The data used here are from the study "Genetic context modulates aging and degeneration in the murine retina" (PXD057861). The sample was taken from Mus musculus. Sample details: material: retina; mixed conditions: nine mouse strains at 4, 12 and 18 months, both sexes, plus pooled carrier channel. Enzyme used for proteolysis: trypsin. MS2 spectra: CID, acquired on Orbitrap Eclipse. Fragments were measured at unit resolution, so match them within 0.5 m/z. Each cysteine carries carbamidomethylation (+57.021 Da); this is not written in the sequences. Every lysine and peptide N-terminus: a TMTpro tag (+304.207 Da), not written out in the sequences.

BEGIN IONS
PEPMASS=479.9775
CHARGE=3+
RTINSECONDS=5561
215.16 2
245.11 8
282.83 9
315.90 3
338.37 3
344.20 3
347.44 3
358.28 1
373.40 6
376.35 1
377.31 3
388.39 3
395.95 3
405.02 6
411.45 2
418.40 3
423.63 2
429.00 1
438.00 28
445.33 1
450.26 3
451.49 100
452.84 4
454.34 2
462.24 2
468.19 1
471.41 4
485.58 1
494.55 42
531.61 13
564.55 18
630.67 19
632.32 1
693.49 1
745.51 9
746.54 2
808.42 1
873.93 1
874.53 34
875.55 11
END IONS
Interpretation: IIVDELK
Estimated confidence: secure
Modifications: only the fixed ones; Molecular formula: C54[13C]14H118N10[15N]4O18; Calculated mass: 1436.9100 Da; Residues whose order the peaks leave open: none
Assigned peaks:
451.49  y1
564.55  y2
282.83  y2^2
347.44  y3^2
405.02  y4^2
418.40  b1
531.61  b2
630.67  b3
745.51  b4
373.40  b4^2
874.53  b5
438.00  b5^2
494.55  b6^2
395.95  y4-18^2
746.54  b4 iso1
875.55  b5 iso1